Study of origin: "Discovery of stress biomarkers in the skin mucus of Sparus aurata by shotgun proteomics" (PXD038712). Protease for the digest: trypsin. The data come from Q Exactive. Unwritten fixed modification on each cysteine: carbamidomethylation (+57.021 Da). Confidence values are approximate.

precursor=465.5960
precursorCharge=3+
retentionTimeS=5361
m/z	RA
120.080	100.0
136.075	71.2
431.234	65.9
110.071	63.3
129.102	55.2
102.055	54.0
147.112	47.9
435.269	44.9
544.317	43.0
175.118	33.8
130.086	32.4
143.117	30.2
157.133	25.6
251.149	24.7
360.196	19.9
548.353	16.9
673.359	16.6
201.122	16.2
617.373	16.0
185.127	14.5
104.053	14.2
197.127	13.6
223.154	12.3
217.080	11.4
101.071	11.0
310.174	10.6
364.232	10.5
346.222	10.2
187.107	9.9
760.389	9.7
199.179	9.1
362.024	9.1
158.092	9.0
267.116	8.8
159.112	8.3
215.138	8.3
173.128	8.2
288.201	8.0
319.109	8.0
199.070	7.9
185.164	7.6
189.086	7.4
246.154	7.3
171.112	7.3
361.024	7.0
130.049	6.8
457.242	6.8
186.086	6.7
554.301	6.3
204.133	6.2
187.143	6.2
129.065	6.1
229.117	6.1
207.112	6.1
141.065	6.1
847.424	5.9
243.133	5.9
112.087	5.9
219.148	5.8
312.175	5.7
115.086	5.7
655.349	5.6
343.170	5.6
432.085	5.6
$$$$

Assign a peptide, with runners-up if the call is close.
#1 HLLALSSELANAR: 0.99

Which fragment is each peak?
102.055 [imm(E)], 110.071 [imm(H)], 112.087 [imm(R-NH3)], 158.092 [y1-NH3], 175.118 [y1], 223.154 [a2], 246.154 [y2], 251.149 [b2], 343.170 [y3-NH3], 346.222 [b3-H2O], 360.196 [y3], 364.232 [b3], 431.234 [y4], 435.269 [b4], 544.317 [y5], 548.353 [b5], 617.373 [b6-H2O], 655.349 [y6-H2O], 673.359 [y6], 760.389 [y7], 847.424 [y8]

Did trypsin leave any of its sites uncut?
There are none.

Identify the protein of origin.
Moesin a (MSN, A0A671WQX7), residues 539 to 551.